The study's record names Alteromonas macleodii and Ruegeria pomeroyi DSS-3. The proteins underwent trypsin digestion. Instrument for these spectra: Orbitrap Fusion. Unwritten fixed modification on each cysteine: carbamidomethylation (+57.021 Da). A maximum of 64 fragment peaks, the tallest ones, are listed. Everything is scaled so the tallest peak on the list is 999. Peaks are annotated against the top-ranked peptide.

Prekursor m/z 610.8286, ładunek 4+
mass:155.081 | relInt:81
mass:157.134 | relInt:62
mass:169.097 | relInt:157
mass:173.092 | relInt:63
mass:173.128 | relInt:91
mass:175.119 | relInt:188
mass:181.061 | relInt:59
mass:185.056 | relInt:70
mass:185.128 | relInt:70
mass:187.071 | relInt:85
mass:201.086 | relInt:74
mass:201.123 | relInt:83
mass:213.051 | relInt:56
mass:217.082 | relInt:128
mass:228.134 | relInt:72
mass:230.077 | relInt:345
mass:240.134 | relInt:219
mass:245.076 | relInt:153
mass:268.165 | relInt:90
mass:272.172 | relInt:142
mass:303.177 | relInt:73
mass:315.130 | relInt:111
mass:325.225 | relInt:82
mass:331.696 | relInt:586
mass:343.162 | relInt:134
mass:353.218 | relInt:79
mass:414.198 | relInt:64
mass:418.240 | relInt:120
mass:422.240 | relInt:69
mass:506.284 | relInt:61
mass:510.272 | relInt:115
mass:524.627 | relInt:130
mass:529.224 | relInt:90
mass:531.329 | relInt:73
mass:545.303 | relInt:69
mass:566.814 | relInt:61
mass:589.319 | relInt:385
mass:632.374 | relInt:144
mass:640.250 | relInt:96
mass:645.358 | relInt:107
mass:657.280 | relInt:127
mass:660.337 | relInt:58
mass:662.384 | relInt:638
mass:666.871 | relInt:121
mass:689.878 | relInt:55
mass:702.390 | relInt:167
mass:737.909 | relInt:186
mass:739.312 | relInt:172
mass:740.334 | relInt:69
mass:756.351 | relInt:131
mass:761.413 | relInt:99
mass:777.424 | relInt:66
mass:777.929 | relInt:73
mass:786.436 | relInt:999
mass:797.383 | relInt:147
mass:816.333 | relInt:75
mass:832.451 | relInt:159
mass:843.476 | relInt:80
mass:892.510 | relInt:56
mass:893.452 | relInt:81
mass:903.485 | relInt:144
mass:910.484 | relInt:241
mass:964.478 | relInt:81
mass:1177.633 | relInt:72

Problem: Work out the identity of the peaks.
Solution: 175.119 -> y1 +R; 272.172 -> y2 +P; 662.384 -> y5 +PHR; 331.696 -> y5^2; 510.272 -> y8^2 +IED; 566.814 -> y9^2 +L; 666.871 -> y11^2 +LS; 702.390 -> y12^2 +A; 737.909 -> y13^2 +A; 786.436 -> y14^2 +P; 524.627 -> y14^3; 892.510 -> y16^2 +VL; 230.077 -> b2 +DN; 343.162 -> b3 +L; 529.224 -> b5 +GE; 657.280 -> b6 +Q; 756.351 -> b7 +V; 645.358 -> y5-NH3; 777.929 -> y14-NH3^2; 213.051 -> b2-NH3; 640.250 -> b6-NH3; 157.134 -> internal AL-CO; 169.097 -> internal PA; 173.128 -> internal LS-CO; 185.128 -> internal AL; 187.071 -> internal GE; 201.123 -> internal LS; 217.082 -> internal ED-CO; 228.134 -> internal NL; 240.134 -> internal PAA; 245.076 -> internal ED; 315.130 -> internal GEQ; 353.218 -> internal LPAA; 414.198 -> internal NLGE

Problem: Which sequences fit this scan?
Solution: DNLGEQVLPAALSLIEDPHRPR
Conf.: very high
Probably co-isolated: NPLRPEADAVSLPGILHDLEQR, charge 4, m/z 610.83; its peaks: 303.177 -> y2; 545.303 -> y4; 893.452 -> b8; 964.478 -> b9; 1177.633 -> y10